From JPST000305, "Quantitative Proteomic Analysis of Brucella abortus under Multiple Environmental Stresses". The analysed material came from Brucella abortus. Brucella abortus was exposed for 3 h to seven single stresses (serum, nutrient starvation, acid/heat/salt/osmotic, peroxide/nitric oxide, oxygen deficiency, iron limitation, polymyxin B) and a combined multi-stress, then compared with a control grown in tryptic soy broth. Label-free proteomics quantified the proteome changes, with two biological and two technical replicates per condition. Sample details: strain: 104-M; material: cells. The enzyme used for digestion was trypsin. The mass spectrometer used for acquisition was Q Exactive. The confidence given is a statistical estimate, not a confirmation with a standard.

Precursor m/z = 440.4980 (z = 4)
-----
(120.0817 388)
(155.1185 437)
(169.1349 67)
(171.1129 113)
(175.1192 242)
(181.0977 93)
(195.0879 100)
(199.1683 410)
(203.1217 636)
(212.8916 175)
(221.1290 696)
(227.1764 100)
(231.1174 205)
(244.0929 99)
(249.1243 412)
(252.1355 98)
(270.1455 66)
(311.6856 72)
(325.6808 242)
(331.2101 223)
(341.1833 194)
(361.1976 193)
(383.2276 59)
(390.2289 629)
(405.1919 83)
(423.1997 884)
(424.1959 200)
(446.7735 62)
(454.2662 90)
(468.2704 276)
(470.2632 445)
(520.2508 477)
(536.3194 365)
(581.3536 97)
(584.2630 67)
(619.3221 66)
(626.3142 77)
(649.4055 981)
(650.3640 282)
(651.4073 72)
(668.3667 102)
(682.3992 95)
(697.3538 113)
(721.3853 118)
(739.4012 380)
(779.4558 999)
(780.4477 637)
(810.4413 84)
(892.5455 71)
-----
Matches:
1) HGIDPVTFLPTIHGVR (99%)
PTMs: none
Elemental formula: C81H127N23O21
Matched intensity: 36%
Backbone bonds with an ion: 11 of 15
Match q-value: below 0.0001
Protein: Hydrolase, haloacid dehalogenase-like family (BruAb1_0873, Q57DP5)
Residues: 40-55
Observed mass: 1757.963 Da
Identified fragments:
-----
(120.0817 388) imm. F
(155.1185 437) ?
(169.1349 67) ?
(171.1129 113) ?
(175.1192 242) y1
(181.0977 93) ?
(195.0879 100) b2
(199.1683 410) ?
(203.1217 636) ?
(212.8916 175) ?
(221.1290 696) ?
(227.1764 100) ?
(231.1174 205) ?
(244.0929 99) ?
(249.1243 412) ?
(252.1355 98) ?
(270.1455 66) ?
(311.6856 72) ?
(325.6808 242) ?
(331.2101 223) y3
(341.1833 194) ?
(361.1976 193) ?
(383.2276 59) ?
(390.2289 629) y7²⁺
(405.1919 83) b4-H2O
(423.1997 884) b4
(424.1959 200) ?
(446.7735 62) y8²⁺
(454.2662 90) ?
(468.2704 276) y4
(470.2632 445) ?
(520.2508 477) b5
(536.3194 365) ?
(581.3536 97) y5
(584.2630 67) ?
(619.3221 66) b6
(626.3142 77) ?
(649.4055 981) ?
(650.3640 282) ?
(651.4073 72) ?
(668.3667 102) ?
(682.3992 95) y6
(697.3538 113) ?
(721.3853 118) ?
(739.4012 380) ?
(779.4558 999) y7
(780.4477 637) ?
(810.4413 84) ?
(892.5455 71) y8
-----